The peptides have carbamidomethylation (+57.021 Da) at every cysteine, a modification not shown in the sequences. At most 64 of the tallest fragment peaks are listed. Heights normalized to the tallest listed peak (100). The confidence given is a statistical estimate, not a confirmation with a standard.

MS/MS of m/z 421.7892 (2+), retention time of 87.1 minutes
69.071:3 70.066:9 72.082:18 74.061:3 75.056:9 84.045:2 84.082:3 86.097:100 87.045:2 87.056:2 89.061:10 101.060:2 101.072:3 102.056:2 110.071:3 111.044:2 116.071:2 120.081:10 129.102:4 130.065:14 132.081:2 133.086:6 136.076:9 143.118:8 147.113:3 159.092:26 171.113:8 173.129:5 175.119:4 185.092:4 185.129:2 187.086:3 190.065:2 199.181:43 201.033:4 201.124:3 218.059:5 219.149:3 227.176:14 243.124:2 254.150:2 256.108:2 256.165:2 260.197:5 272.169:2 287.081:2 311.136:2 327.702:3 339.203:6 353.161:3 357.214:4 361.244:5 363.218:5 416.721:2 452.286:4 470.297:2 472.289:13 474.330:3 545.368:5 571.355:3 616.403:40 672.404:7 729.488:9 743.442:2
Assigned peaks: 147.113 is y_1, 260.197 is y_2, 361.244 is y_3, 474.330 is y_4, 545.368 is y_5, 616.403 is y_6, 729.488 is y_7, 227.176 is b_2, 129.102 is y_1-H2O, 199.181 is a_2, 185.129 is LA internal, 256.165 is LAA internal, 357.214 is AALT internal, 74.061 is imm(T), 84.082 is imm(K-NH3), 86.097 is imm(L/I)
Suggested sequence: ILAALTLK (prob. 99%)
Mods: none | Molecular formula: C40H75N9O10 | Share of listed intensity explained: 50% | Backbone bonds with an ion: 7 of 7 | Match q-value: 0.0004 | Species: Saccharomyces cerevisiae | Observed mass: 841.564 Da | Order taken from the database: none

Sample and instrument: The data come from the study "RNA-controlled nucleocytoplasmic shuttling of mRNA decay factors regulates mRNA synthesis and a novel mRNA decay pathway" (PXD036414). Taxon: Saccharomyces cerevisiae. Sample conditions: treatment: anti-FLAG pull-down (bait Xrn1-FLAG); extract: SDS-PAGE in-gel tryptic digest. Proteolysis was carried out with trypsin. MS instrument: Q Exactive | fragmentation: HCD.